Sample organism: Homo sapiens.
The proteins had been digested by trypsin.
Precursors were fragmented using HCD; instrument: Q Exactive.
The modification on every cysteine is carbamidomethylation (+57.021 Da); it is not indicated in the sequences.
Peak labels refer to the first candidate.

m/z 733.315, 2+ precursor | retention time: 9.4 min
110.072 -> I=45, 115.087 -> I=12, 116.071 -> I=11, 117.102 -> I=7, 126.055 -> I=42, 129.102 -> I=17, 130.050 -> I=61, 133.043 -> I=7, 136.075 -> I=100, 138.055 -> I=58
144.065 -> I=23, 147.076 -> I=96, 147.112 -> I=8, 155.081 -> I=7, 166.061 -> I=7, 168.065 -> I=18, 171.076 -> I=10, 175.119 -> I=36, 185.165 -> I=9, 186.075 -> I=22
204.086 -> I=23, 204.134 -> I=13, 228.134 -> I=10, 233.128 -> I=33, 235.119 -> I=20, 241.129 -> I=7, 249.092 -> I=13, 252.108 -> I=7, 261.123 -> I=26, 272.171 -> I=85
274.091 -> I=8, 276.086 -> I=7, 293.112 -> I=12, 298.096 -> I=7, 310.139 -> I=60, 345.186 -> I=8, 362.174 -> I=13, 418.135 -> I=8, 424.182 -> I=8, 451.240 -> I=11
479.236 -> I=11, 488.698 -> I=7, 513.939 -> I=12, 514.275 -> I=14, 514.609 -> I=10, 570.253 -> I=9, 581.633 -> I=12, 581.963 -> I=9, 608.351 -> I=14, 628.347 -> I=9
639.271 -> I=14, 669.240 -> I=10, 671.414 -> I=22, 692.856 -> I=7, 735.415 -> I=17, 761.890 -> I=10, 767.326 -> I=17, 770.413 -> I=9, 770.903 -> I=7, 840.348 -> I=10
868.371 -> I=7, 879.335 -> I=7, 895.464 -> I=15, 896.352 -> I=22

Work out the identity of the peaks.
immonium Y (136.075), y1 (147.076), y1-NH3 (130.050), y2 (310.139), immonium H (110.072), b6 (767.326), b5 (639.271), y2-NH3 (293.112), a4 (451.240), b4 (479.236), b2 (228.134), y4 (570.253), int PYY (424.182), int CQE (418.135), b8-NH3^2 (488.698), b7-NH3 (879.335), immonium C(cam) (133.043)

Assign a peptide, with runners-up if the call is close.
1. VQNHCQEPYYQ: near certain, 99%

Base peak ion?
The signal at m/z 136.075 corresponds to immonium Y, namely the immonium ion of tyrosine.

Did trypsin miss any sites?
No missed cleavages.

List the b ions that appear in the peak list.
b2, b4, b5 and b6.